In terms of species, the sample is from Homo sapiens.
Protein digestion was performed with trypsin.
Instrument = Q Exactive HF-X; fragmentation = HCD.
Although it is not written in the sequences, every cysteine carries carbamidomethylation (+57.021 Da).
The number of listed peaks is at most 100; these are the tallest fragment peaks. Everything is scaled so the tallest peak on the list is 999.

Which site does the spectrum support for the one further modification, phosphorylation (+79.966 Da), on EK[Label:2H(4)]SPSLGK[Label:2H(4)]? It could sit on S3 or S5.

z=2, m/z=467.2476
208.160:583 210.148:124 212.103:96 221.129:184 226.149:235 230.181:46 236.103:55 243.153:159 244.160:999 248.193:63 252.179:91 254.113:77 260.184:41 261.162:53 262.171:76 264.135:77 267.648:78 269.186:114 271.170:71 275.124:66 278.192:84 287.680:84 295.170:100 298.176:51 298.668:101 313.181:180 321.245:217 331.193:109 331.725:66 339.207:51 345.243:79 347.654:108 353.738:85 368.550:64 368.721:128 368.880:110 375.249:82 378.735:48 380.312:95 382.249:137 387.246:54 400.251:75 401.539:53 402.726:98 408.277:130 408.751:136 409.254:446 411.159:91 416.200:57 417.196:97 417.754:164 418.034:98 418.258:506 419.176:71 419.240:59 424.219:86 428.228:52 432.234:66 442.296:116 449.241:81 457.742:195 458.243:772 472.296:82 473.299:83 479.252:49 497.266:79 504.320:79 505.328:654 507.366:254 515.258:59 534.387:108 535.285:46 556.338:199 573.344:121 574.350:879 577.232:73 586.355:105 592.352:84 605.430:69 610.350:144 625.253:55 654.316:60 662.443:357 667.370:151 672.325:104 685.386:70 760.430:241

EK[Label:2H(4)]S[Phospho]PSLGK[Label:2H(4)], modified at S3. The ions y4 at 408.277 and y5 at 505.328 fit S3 and not S5.

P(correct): 0.99
Labelled peaks:
- y2, 208.160
- b2-H2O, 244.160
- b2, 262.171
- y6-H3PO4++, 287.680
- internal-PSL, 298.176
- y3, 321.245
- b3-H3PO4, 331.193
- y7-H3PO4++, 353.738
- y7++, 402.726
- y4, 408.277
- b3-H2O, 411.159
- precursor-H3PO4++, 418.258
- precursor-H2O++, 458.243
- y5, 505.328
- y6-H3PO4, 574.350
- y6-H2O, 654.316
- y6, 672.325
- b7-H3PO4, 685.386